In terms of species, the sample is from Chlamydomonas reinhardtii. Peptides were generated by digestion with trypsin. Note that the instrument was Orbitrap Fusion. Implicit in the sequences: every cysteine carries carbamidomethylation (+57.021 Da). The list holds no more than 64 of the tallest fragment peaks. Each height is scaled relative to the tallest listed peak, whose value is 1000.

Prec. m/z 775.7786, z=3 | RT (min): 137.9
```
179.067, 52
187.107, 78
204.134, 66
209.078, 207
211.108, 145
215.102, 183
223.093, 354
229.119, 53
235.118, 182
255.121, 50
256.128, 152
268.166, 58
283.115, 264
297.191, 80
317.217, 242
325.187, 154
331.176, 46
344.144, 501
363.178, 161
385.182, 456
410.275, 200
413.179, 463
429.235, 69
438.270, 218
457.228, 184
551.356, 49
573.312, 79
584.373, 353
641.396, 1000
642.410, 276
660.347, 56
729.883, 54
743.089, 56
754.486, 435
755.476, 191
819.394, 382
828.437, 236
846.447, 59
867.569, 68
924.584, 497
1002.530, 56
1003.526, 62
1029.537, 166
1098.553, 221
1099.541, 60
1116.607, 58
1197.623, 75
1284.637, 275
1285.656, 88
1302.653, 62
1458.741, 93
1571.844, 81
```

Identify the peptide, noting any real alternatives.
(+42.01)-SVDIPHQPLSVSVGLIGPGLIGK (almost certain)

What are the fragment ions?
- y2-NH3, 187.107
- y2, 204.134
- b2-H2O, 211.108
- internal VD, 215.102
- b2, 229.119
- internal PH, 235.118
- internal IGP, 268.166
- y3, 317.217
- internal IGPG, 325.187
- b3, 344.144
- internal PHQ, 363.178
- a4, 429.235
- internal PGLIG, 438.270
- b4, 457.228
- internal PHQPL, 573.312
- y6, 584.373
- y7, 641.396
- internal PHQPLS, 660.347
- b14++, 729.883
- y8, 754.486
- b7, 819.394
- y9, 867.569
- y10, 924.584
- b9, 1029.537
- b10-H2O, 1098.553
- b10-NH3, 1099.541
- b11-H2O, 1197.623
- b12-H2O, 1284.637
- b12-NH3, 1285.656
- b12, 1302.653
- b14, 1458.741
- b15, 1571.844